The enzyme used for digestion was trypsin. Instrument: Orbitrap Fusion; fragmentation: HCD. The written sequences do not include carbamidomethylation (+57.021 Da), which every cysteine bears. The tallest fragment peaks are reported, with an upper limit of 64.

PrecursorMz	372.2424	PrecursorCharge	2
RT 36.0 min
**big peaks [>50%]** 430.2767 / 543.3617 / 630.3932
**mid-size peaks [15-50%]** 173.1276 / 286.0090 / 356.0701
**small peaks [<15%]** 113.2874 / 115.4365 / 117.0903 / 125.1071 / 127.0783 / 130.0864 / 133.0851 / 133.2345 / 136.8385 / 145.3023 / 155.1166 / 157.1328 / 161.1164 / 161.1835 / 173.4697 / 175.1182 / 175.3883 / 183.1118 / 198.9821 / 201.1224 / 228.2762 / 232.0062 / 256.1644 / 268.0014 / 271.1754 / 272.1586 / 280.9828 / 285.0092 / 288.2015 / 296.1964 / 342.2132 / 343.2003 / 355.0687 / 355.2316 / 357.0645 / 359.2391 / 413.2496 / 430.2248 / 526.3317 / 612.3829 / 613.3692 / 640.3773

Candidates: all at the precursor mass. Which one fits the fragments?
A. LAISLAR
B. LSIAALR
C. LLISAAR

LSIAALR, option B. b and y ions with a match: 3 for A, 7 for B and 2 for C.

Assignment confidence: 0.99
Annotation: 173.1276 a2; 175.1182 y1; 183.1118 b2-H2O; 201.1224 b2; 256.1644 int(IAA); 271.1754 y2-NH3; 272.1586 int(SIA); 288.2015 y2; 296.1964 b3-H2O; 342.2132 y3-NH3; 359.2391 y3; 413.2496 y4-NH3; 430.2767 y4; 526.3317 y5-NH3; 543.3617 y5; 612.3829 y6-H2O; 613.3692 y6-NH3; 630.3932 y6